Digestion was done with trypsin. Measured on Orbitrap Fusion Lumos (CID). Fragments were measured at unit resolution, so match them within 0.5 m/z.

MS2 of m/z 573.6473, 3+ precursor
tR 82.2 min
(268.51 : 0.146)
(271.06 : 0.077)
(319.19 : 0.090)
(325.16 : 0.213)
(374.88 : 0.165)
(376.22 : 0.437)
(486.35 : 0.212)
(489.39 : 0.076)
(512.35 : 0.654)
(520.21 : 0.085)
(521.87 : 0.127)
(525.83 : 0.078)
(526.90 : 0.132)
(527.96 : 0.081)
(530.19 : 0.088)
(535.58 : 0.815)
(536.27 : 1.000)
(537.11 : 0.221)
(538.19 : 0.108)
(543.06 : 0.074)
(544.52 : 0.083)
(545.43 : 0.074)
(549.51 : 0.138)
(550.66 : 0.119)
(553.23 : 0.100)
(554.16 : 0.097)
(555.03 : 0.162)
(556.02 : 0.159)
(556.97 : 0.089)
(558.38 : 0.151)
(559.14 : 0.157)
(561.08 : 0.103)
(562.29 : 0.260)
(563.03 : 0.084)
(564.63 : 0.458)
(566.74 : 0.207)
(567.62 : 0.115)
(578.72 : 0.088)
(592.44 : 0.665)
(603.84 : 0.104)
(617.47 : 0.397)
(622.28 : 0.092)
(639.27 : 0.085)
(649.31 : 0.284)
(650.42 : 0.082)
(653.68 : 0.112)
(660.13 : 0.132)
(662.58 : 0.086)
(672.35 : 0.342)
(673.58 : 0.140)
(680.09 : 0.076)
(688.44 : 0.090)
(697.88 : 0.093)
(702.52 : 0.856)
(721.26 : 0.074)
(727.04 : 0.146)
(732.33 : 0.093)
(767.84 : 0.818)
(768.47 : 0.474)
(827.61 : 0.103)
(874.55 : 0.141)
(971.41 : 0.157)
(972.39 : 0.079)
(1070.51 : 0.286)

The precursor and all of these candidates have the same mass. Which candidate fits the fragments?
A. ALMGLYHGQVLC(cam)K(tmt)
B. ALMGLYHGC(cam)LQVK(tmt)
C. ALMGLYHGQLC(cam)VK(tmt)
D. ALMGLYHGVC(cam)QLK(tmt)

Select A (ALMGLYHGQVLC(cam)K(tmt)).

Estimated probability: 99%
Explained peaks:
325.16: b6^2 or y3^2
374.88: y4^2
376.22: y1
486.35: b9^2 or b5
512.35: y11^3
526.90: b10-18^2 or y7-18^2
535.58: y7^2 or b10^2
536.27: y2
537.11: y2+i
592.44: b11^2
617.47: y8^2
649.31: y3 or b6
672.35: b12^2
702.52: y10^2
767.84: y11^2
971.41: b9
972.39: b9+i
1070.51: b10 or y7